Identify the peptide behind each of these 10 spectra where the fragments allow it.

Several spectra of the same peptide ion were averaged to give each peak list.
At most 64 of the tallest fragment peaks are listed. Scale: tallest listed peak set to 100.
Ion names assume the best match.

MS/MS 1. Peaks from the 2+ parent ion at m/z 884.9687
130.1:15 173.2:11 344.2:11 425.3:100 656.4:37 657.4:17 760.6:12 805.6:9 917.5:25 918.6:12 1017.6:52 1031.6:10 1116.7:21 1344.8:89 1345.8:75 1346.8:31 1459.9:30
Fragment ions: 656.4 [y6], 1017.6 [y9 +TLF], 1116.7 [y10 +V], 1344.8 [y12 +PM], 1459.9 [y13 +D], 425.3 [b4], 130.1 [y1-NH3], 657.4 [y6 iso1], 1345.8 [y12 iso1]
Plausible peptides:
* PLVDPMVTLFGSVHEK [90%]

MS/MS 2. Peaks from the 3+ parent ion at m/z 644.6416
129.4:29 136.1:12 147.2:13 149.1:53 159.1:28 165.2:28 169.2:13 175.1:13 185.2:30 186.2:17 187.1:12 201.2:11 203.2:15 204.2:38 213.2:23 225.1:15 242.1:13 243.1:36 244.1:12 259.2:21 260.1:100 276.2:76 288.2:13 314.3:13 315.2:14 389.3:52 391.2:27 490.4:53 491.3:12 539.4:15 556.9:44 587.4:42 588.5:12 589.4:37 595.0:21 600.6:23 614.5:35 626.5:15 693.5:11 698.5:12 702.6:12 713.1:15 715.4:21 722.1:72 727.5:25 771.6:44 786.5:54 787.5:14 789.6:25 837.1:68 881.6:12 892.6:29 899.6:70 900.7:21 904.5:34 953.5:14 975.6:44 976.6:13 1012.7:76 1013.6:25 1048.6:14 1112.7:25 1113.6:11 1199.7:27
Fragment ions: 147.2 [y1 +K], 204.2 [y2 +G], 389.3 [y4 +GQ], 490.4 [y5 +T], 589.4 [y6 +V], 702.6 [y7 +I], 789.6 [y8 +S], 904.5 [y9 +D], 975.6 [y10 +A], 1112.7 [y11 +H], 556.9 [y11++], 1199.7 [y12 +S], 600.6 [y12++], 693.5 [y13++ +W], 771.6 [y15++ +VG], 837.1 [y16++ +M], 260.1 [b2 +MQ], 391.2 [b3 +M], 314.3 [y3-H2O], 315.2 [y3-NH3], 242.1 [b2-H2O], 243.1 [b2-NH3], 715.4 [b6-H2O], 713.1 [b13-H2O++ or y14-H2O++], 722.1 [y14++ or b13++], 159.1 [W immonium], 491.3 [y5 iso1], 976.6 [y10 iso1], 1113.6 [y11 iso1]
Plausible peptides:
* MQMVGWSHADSIVTGQGK [99%]

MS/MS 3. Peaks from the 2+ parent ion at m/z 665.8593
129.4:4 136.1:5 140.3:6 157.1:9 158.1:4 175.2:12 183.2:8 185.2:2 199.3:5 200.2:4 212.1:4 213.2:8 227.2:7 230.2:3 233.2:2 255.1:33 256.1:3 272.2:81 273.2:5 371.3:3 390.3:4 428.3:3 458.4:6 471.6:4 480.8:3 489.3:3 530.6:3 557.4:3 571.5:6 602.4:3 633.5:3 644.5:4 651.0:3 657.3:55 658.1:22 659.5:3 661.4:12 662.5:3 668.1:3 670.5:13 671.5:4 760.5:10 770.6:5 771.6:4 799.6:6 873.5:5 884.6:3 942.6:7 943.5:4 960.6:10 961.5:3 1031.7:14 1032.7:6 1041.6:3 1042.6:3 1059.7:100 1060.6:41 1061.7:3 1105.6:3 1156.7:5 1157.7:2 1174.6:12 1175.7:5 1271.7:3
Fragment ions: 175.2 [y1 +R], 371.3 [y3 +VP], 458.4 [y4 +S], 571.5 [y5 +L], 670.5 [y6 +V], 799.6 [y7 +E], 1059.7 [y9 +PY], 1174.6 [y10 +D], 661.4 [b5], 760.5 [b6 +V], 873.5 [b7 +L], 960.6 [b8 +S], 157.1 [y1-H2O], 255.1 [b2-NH3], 942.6 [b8-H2O], 1031.7 [a9], 272.2 [b2 or y2], 657.3 [precursor-H2O++], 136.1 [Y immonium], 662.5 [b5 iso1], 671.5 [y6 iso1], 961.5 [b8 iso1], 1060.6 [y9 iso1], 1175.7 [y10 iso1]
Plausible peptides:
* RDPYEVLSVPR [99%]

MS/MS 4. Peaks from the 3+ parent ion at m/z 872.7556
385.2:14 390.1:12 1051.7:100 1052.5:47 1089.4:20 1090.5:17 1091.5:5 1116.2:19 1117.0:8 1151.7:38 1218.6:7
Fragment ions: 390.1 [y3 +DKK], 1089.4 [y10], 1051.7 [y19++], 1116.2 [y20++ +E], 1151.7 [y21++ +A], 385.2 [b4], 1090.5 [y10 iso1]
Plausible peptides:
* LTVAEPSKEEN(+0.98)AEKEEAPASDDKK [60%]
* something unlisted [40%]

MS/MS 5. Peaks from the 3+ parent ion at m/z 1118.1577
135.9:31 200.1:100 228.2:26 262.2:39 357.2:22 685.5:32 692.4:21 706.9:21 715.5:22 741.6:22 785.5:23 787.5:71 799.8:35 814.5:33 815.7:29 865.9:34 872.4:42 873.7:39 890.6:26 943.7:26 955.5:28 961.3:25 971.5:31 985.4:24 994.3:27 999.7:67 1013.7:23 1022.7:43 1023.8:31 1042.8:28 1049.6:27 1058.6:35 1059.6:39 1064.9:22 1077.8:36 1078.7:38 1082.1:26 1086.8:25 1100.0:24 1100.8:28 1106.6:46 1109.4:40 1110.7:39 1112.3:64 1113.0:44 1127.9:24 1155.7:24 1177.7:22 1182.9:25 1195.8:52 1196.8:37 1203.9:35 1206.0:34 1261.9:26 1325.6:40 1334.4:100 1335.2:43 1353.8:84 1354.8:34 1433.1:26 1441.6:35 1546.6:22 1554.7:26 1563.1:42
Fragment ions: 262.2 [y2 +DK], 785.5 [y7], 872.4 [y8 +S], 971.5 [y9 +V], 1058.6 [y10 +S], 1195.8 [y11 +H], 873.7 [y16++], 1086.8 [y21++], 1155.7 [y22++ +H], 1206.0 [y23++ +T], 1334.4 [y26++ +GAE], 1441.6 [y28++ +NV], 961.3 [y28+++], 999.7 [y29+++ +D], 1563.1 [y30++ +E], 1042.8 [y30+++], 228.2 [b2 +NI], 357.2 [b3 +E], 685.5 [b6 +DNV], 1546.6 [b30++], 1177.7 [y11-H2O], 200.1 [a2], 985.4 [b19-H2O++ or y19-H2O++], 994.3 [y19++ or b19++], 1112.3 [precursor-H2O+++], 135.9 [Y immonium], 1196.8 [y11 iso1]
Plausible peptides:
* NIEDNVGAETHQGGPSEN(+0.98)HGIHSVSASSYDDK [60%]
* NIEDNVGAETHQ(+0.98)GGPSENHGIHSVSASSYDDK [35%]
The peaks do not settle the modification site.

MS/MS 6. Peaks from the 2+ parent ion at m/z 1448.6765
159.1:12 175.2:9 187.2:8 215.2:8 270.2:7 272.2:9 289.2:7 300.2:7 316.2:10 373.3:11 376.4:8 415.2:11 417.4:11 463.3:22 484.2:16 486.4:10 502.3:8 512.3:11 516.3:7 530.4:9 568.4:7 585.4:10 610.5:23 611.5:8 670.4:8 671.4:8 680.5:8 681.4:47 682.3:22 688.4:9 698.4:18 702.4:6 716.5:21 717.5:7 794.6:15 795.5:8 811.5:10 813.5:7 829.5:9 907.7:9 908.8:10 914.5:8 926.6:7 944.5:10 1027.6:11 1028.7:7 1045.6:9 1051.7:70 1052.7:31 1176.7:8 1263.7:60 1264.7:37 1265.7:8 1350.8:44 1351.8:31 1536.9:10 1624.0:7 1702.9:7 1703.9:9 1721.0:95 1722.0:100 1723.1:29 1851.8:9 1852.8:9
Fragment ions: 175.2 [y1 +R], 289.2 [y2 +N], 376.4 [y3 +S], 463.3 [y4 +S], 610.5 [y5 +F], 681.4 [y6 +A], 794.6 [y7 +I], 907.7 [y8 +L], 1051.7 [y10 +GS], 1263.7 [y12 +PD], 1350.8 [y13 +S], 1536.9 [y14 +W], 1624.0 [y15 +S], 1721.0 [y16 +P], 1851.8 [y17 +M], 215.2 [b2 +LT], 530.4 [b5 +EGE], 716.5 [b6 +W], 829.5 [b7 +I], 944.5 [b8 +D], 1045.6 [b9 +T], 1176.7 [b10 +M], 272.2 [y2-NH3], 1703.9 [y16-NH3], 512.3 [b5-H2O], 698.4 [b6-H2O], 811.5 [b7-H2O], 1027.6 [b9-H2O], 187.2 [a2], 316.2 [a3], 373.3 [a4], 502.3 [a5], 688.4 [a6], 159.1 [W immonium], 611.5 [y5 iso1], 682.3 [y6 iso1], 717.5 [b6 iso1], 795.5 [y7 iso1], 1028.7 [b9-H2O iso1], 1052.7 [y10 iso1], 1264.7 [y12 iso1], 1351.8 [y13 iso1], 1722.0 [y16 iso1], 1852.8 [y17 iso1]
Plausible peptides:
* LTEGEWIDTMPSWSPDGSLIAFSSNR [99%]

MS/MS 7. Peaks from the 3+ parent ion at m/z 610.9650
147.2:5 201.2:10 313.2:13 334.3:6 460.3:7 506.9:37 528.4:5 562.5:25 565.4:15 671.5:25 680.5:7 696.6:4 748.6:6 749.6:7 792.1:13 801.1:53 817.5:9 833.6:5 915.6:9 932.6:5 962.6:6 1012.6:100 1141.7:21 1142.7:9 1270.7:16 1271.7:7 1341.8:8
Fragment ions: 565.4 [y5], 915.6 [y8 +VHN], 1012.6 [y9 +P], 506.9 [y9++], 1141.7 [y10 +E], 1270.7 [y11 +E], 1341.8 [y12 +A], 671.5 [y12++], 801.1 [y15++ +SAT], 562.5 [y10-H2O++], 748.6 [y14-H2O++], 792.1 [y15-H2O++], 1142.7 [y10 iso1], 1271.7 [y11 iso1]
Plausible peptides:
* MVSATAEEPVHNAFTAR [90%]

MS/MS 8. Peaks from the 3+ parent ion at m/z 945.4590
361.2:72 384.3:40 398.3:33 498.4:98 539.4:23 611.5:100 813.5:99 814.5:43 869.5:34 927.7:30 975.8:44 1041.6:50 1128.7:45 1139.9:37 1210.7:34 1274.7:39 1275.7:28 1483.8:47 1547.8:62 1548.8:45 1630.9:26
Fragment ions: 361.2 [y3 +ADR], 498.4 [y4 +H], 611.5 [y5 +I], 813.5 [y7 +SD], 1274.7 [y12], 1547.8 [y15 +GSE], 975.8 [y19++], 1139.9 [y23++], 869.5 [y26+++ +LQS], 539.4 [b5-H2O], 1275.7 [y12 iso1], 1548.8 [y15 iso1]
Plausible peptides:
* LDLQSSLGAALAFGSEM(+15.99)SGGISDIHADR [90%]

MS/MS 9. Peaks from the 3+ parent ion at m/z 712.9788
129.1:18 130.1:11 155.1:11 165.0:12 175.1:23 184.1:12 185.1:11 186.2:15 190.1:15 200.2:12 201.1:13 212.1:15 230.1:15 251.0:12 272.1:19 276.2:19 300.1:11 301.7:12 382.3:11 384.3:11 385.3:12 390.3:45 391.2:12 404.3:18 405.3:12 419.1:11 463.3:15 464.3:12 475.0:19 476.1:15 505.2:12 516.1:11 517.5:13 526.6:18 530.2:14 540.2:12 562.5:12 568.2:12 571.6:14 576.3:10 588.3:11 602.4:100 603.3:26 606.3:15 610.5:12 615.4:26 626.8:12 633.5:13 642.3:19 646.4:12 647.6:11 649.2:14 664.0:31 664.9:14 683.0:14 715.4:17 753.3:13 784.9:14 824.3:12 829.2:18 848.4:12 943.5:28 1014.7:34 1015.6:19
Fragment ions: 175.1 [y1 +R], 390.3 [y4 +GSA], 505.2 [y5 +D], 602.4 [y6 +P], 301.7 [y6++], 715.4 [y7 +L], 943.5 [y9 +NN], 1014.7 [y10 +A], 276.2 [b2 +M(+15.99)Q], 404.3 [b3 +Q], 606.3 [b5 +AM], 753.3 [b6 +M(+15.99)], 824.3 [b7 +A], 562.5 [b10++ +NNA], 588.3 [b5-H2O], 391.2 [y4 iso1], 603.3 [y6 iso1], 1015.6 [y10 iso1]
Plausible peptides:
* M(+15.99)QQAMM(+15.99)ANNAANNLPDGSAR [95%]

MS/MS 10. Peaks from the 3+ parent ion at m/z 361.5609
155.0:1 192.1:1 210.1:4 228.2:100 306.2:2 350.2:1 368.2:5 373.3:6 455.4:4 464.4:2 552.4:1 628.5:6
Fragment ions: 373.3 [y3 +LLK], 228.2 [b2 +RA], 552.4 [b5 +PIN], 628.5 [y6-NH3], 210.1 [b2-H2O]
Plausible peptides:
* RAPINGTLLK [90%]

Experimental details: The specimen is from Zea mays. The experiment used HCD for fragmentation. Low-resolution MS/MS; allow 0.5 m/z on fragment masses.